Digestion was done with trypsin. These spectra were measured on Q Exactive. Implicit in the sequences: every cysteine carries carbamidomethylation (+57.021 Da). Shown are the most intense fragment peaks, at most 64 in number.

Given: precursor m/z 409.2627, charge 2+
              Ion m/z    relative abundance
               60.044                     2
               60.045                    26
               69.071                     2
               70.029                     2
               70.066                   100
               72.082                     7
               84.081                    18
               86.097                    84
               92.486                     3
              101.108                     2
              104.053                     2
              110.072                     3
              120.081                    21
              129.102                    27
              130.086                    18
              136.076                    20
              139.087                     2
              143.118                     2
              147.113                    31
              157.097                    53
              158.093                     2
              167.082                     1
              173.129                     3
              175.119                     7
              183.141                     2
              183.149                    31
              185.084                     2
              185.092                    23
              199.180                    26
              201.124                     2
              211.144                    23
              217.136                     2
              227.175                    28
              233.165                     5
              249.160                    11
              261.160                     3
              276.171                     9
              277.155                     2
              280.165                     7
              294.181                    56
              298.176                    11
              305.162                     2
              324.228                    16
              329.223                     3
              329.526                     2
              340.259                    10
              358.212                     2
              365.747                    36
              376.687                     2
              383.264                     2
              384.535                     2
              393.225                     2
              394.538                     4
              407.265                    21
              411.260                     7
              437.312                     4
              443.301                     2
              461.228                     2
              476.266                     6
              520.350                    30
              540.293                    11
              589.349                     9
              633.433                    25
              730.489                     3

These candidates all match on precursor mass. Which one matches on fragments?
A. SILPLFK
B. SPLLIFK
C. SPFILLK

Candidate B. Number of matched b and y ions: 7 for A, 10 for B and 5 for C.

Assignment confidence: high, 99%
What each peak is: 70.066 -> imm(P), 86.097 -> imm(L/I), 294.181 -> y2, 157.097 -> a2, 365.747 -> y6++, 147.113 -> y1, 183.149 -> PL-CO internal, 520.350 -> y4, 227.175 -> LL internal, 129.102 -> y1-H2O, 199.180 -> LL-CO internal, 633.433 -> y5, 185.092 -> b2, 211.144 -> PL internal, 407.265 -> y3, 120.081 -> imm(F), 84.081 -> imm(K-NH3), 130.086 -> y1-NH3, 324.228 -> PLL internal, 298.176 -> b3, 340.259 -> LLI internal, 276.171 -> y2-H2O, 280.165 -> b3-H2O, 411.260 -> b4, 233.165 -> IF-CO internal, 437.312 -> PLLI internal, 730.489 -> y6, 261.160 -> IF internal, 383.264 -> a4, 101.108 -> imm(K), 60.044 -> a1, 277.155 -> y2-NH3, 167.082 -> b2-H2O